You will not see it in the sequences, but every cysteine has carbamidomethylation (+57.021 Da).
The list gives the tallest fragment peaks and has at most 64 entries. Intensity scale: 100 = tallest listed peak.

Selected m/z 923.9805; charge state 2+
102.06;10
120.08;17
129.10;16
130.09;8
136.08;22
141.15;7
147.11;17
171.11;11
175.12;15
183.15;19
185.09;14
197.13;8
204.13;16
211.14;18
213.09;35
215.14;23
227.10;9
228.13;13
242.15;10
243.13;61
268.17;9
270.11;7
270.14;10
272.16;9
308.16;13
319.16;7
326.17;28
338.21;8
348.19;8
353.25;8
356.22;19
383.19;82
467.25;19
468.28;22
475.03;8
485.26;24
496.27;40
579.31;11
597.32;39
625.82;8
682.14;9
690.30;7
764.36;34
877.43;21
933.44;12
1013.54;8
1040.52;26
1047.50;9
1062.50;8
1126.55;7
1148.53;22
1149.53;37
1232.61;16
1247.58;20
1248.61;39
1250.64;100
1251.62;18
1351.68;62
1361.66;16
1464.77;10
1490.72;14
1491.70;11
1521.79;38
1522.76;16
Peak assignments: 147.11 -> y1, 204.13 -> y2, 319.16 -> y3, 764.36 -> y7, 877.43 -> y8, 1250.64 -> y11, 625.82 -> y11++, 1351.68 -> y12, 1464.77 -> y13, 1521.79 -> y14, 213.09 -> b2, 326.17 -> b3, 383.19 -> b4, 496.27 -> b5, 597.32 -> b6, 129.10 -> y1-H2O, 130.09 -> y1-NH3, 690.30 -> y6-NH3, 308.16 -> b3-H2O, 579.31 -> b6-H2O, 185.09 -> a2, 468.28 -> a5, 171.11 -> int(IG), 183.15 -> int(PI-CO), 197.13 -> int(IT-H2O), 211.14 -> int(PI), 215.14 -> int(IT), 268.17 -> int(PIG), 272.16 -> int(GIT), 136.08 -> imm. Y
Potential peptides:
1) DPIGITPLYIGW(diox)GLDGK (85%)
Calculated monoisotopic mass: 1845.9513 Da; Precursor error: -2.6 ppm; Backbone bonds with an ion: 10 of 16; Measured neutral mass: 1845.946 Da; Order not fixed by the main ion series: D1-P2, P7-Y9, G11-L14

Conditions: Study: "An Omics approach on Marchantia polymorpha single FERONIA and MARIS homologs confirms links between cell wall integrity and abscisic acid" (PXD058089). Source species: Marchantia polymorpha. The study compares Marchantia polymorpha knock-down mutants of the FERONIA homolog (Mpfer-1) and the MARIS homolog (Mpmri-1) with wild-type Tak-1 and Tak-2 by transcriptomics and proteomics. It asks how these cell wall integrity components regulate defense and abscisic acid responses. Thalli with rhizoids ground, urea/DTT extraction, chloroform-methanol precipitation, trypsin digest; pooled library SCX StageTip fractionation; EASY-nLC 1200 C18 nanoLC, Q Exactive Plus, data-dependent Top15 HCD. Sample conditions: run type: fraction series; material: thallus with rhizoids; pooled conditions: Tak-1, Tak-2, Mpfer-1, Mpmri-1; extract: strong cation exchange fractionation; fraction: SCX fraction 6. The sample was digested using trypsin. Acquisition details: instrument Q Exactive Plus, fragmentation HCD.